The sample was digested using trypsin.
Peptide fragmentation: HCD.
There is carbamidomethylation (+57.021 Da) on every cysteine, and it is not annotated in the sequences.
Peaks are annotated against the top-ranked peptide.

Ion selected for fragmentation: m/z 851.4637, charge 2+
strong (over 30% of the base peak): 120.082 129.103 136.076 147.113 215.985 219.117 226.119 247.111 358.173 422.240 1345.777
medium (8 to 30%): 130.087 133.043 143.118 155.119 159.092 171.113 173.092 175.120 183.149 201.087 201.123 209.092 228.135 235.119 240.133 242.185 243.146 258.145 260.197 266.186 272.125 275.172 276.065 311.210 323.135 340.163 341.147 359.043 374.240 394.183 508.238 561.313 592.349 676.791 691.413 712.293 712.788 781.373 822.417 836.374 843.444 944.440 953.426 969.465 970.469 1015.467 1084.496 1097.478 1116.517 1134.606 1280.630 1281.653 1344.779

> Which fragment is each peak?
147.113 -> y1 | 275.172 -> y2 | 422.240 -> y3 | 592.349 -> y5 | 691.413 -> y6 | 1134.606 -> y10 | 243.146 -> b2 | 358.173 -> b3 | 129.103 -> y1-18 | 130.087 -> y1-17 | 258.145 -> y2-17 | 226.119 -> b2-17 | 340.163 -> b3-18 | 341.147 -> b3-17 | 120.082 -> immonium F

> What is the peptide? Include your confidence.
NKDPLNETVVGLFQK [99%]